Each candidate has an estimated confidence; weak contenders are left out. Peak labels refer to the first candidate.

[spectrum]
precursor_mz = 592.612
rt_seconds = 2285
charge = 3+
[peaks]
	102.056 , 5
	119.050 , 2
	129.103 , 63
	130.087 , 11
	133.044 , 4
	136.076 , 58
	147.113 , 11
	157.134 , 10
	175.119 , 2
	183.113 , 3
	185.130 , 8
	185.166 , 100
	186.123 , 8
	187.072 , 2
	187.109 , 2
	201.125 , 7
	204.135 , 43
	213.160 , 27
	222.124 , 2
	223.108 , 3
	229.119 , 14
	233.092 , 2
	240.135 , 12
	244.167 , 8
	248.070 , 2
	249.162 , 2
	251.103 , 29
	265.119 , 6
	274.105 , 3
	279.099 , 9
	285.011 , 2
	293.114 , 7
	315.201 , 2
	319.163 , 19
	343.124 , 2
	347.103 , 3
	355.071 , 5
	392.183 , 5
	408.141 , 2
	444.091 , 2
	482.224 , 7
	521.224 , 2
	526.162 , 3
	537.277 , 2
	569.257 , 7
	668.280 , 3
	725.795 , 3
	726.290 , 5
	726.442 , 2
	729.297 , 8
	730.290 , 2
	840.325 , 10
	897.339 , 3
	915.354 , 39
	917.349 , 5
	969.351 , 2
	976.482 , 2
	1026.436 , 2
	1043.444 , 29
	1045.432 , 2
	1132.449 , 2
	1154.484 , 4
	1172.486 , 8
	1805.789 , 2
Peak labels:
102.06: imm E
129.10: y1-H2O+
130.09: y1-NH3+
133.04: imm C(cam)
136.08: imm Y
147.11: y1+
185.17: a2+
186.12: y2-H2O+
187.07: int(GE)
187.11: y2-NH3+
201.13: int(ID-CO)
204.14: y2+
213.16: b2+
223.11: int(SY-CO)
229.12: int(ID)
233.09: int(SY-H2O)
248.07: int(C[+57.0215]S)
251.10: int(SY)
265.12: int(YE-CO)
279.10: int(DY)
293.11: int(YE)
319.16: y3+
347.10: int(GEC[+57.0215])
392.18: int(IDY)
408.14: int(DYE)
482.22: y4+
521.22: int(IDYE)
526.16: int(C[+57.0215]SYN[+0.9840])
569.26: y5+
668.28: y11++
725.80: y12++
729.30: y6+
840.33: y7-H2O+
897.34: y8-H2O+
915.35: y8+
1026.44: y9-NH3+
1043.44: y9+
1154.48: y10-H2O+
1172.49: y10+
First choice: LVIDYEKGEC[+57.0215]SYN[+0.9840]GK [99%]
Explained intensity: 86% | Cleavages seen: 12 of 14 | From protein: Pyruvate, phosphate dikinase (HMPREF9195_01459, A0AA87NQM2) | Order not shown by the fragments: L1-V2, G8-E9

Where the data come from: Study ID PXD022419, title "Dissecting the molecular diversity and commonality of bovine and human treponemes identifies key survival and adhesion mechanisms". Conditions of this sample: material: cell pellet. Digest: trypsin. Acquisition instrument: Q Exactive.